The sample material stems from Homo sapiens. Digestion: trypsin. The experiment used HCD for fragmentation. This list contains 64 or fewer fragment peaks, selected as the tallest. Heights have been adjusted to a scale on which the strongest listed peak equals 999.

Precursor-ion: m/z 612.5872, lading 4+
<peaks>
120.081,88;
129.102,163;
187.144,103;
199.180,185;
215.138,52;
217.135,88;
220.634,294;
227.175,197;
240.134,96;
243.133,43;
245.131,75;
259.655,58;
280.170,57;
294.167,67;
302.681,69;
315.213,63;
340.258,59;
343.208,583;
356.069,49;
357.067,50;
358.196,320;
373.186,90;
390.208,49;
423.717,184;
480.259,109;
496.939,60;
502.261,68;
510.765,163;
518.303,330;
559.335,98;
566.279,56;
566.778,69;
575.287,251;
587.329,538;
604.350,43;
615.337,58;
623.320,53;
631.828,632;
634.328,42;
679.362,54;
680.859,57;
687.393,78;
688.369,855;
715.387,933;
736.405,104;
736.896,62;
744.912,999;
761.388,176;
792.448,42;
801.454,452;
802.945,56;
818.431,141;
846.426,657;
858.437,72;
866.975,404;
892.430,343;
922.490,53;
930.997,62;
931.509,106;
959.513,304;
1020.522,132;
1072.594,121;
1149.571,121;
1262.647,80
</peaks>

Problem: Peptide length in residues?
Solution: 20 residues in total.

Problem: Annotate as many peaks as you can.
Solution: 744.912 (y12(2+)) | 715.387 (b6) | 688.369 (y11(2+)) | 846.426 (b7) | 631.828 (y10(2+)) | 343.208 (b3) | 587.329 (b5) | 801.454 (y13(2+)) | 866.975 (y14(2+)) | 892.430 (y7) | 518.303 (y4) | 358.196 (b6(2+)) | 959.513 (b8) | 220.634 (b4(2+)) | 575.287 (y9(2+)) | 227.175 (int LL) | 199.180 (int LL-CO) | 423.717 (b7(2+)) | 761.388 (y6) | 129.102 (y1-H2O) | 510.765 (y8(2+)) | 818.431 (a7) | 1020.522 (y8) | 1072.594 (b9) | 1149.571 (y9) | 480.259 (b8(2+)) | 736.405 (y12-NH3(2+)) | 559.335 (a5) | 373.186 (int PFQ) | 217.135 (int ML-CO) | 120.081 (immonium F) | 1262.647 (y10) | 687.393 (a6) | 245.131 (int ML) | 566.778 (y9-NH3(2+)) | 294.167 (b5(2+)) | 315.213 (a3) | 930.997 (y15(2+)) | 496.939 (y12(3+)) | 340.258 (int LLL) | 259.655 (y4(2+)) | 566.279 (y9-H2O(2+)) | 679.362 (y11-H2O(2+)) | 623.320 (y10-NH3(2+)) | 922.490 (y15-NH3(2+)) | 215.138 (int LE-CO) | 243.133 (int LE) | 792.448 (y13-H2O(2+))

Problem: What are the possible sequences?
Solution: RSVPFQMLLLLEKMQDSRQK
Match confidence: secure
Next best: nothing close

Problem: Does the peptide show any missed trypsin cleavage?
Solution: 3, namely after R1, K13 and R18.

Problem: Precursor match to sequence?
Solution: Against the calculated m/z of 612.5870, the error is +0.3 ppm.

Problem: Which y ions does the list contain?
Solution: y4, y6, y7, y8, y9, y10, y11, y12, y13, y14 and y15.